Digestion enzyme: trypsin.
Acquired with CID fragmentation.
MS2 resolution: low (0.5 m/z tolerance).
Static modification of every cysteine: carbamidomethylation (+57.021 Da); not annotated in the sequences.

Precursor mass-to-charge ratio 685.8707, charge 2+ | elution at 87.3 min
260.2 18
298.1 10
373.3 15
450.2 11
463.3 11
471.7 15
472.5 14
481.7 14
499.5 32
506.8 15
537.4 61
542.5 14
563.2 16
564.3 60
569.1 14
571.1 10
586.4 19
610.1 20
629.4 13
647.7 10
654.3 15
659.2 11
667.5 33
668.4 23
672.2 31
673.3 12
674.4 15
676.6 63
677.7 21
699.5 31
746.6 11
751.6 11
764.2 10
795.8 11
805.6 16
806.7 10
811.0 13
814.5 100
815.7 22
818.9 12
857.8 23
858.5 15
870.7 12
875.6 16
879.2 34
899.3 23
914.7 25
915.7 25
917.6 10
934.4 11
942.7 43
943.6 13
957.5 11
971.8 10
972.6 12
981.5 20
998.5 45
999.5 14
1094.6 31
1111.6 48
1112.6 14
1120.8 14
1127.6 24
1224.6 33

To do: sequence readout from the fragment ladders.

From precursor m/z 685.8707 and charge 2+, the neutral mass comes to 1369.727 Da.

y-ion series, C-terminus onward, starting at 19.018 (water plus a proton):
y2 260.2: +241.2 = maybe K/Q + L/I; order not shown
y3 373.3: +113.1 = L/I
y5 586.4: +213.1 = maybe G + R, or N + V; order not shown
y6 699.5: +113.1 = L/I
y7 814.5: +115.0 = D
y8 942.7: +128.2 = K/Q
Delta mass, final y ion to intact peptide (MH+): 428.0 = an unresolved gap

b series, N-terminal residue first, counted from a proton (1.007):
b? 298.1: +297.1 = maybe C(+57.02) + H; order not shown
b? 672.2: +374.1 = an unresolved gap
b? 899.3: +227.1 = maybe A + R, or K/Q + V, or L/I + N; order not shown
b? 998.5: +99.2 = V
b? 1111.6: +113.1 = L/I
b? 1224.6: +113.0 = L/I
Taking water and the last b ion from MH+ leaves 128.1 = K/Q

The complement of y 942.7 lies 130.9 from b 298.1: M
The complement of y 586.4 lies 114.0 from b 899.3: N

What the steps support is (297.1 Da)M(K/Q)DLNVLL(K/Q); they leave the rest open. Read L as L or I.

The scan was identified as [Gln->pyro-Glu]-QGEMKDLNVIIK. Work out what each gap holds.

The gap of 297.1 is [Gln->pyro-Glu]-QGE, calculated 297.096.
Its calculated mass is 1369.728 Da, and the precursor gives 1369.727.

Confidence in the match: very high
Marked peaks:
y2+ +IK	260.2
y3+ +I	373.3
y5+ +NV	586.4
y6+ +L	699.5
y7+ +D	814.5
y8+ +K	942.7
y9++ +M	537.4
b3+ +[Gln->pyro-Glu]-QGE	298.1
b6+ +MKD	672.2
b8+ +LN	899.3
b9+ +V	998.5
b10+ +I	1111.6
b11+ +I	1224.6
b6-H2O+	654.3
b9-NH3+	981.5
p-H2O++	676.6
b6+ iso1	673.3
y7+ iso1	815.7
y8+ iso1	943.6
b9+ iso1	999.5
b10+ iso1	1112.6